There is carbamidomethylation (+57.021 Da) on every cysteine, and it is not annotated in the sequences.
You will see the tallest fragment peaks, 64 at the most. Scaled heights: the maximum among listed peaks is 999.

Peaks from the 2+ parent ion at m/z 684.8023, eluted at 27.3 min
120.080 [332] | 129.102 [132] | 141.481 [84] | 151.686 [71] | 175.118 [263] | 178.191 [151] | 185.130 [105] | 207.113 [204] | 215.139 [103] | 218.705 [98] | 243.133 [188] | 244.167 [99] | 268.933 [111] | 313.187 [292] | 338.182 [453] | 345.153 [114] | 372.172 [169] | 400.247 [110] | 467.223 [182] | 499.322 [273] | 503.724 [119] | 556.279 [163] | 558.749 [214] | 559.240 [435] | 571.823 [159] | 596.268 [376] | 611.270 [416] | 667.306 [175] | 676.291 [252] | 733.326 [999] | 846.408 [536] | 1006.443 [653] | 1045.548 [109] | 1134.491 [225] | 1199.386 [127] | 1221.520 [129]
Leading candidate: FSQCLHEEYR
Est. probability: 99%
Molecular formula: C59H85N17O19S
Calculated monoisotopic mass: 1367.5928 Da
Explained intensity: 68%
Backbone bonds with an ion: 9 of 9
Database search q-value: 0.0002
Protein's organism: Homo sapiens
Cleavage: one end was not made by the enzyme
Stretches of unproven order: none
Peaks accounted for: 120.080 -> immonium F | 175.118 -> y1 | 207.113 -> a2 | 338.182 -> y2 | 345.153 -> b3-H2O | 467.223 -> y3 | 503.724 -> y7(2+) | 558.749 -> y8-H2O(2+) | 559.240 -> y8-NH3(2+) | 596.268 -> y4 | 611.270 -> y9(2+) | 676.291 -> precursor-NH3(2+) | 733.326 -> y5 | 846.408 -> y6 | 1006.443 -> y7 | 1134.491 -> y8 | 1221.520 -> y9

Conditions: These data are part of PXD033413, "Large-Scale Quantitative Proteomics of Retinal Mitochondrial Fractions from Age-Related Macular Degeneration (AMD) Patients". Taxon: Homo sapiens. The sample: material: retinal pigment epithelium, organelle-enriched fraction; clinical group: early AMD (Minnesota Grading System stage 2). The proteins underwent trypsin digestion. Which instrument? Orbitrap Fusion Lumos.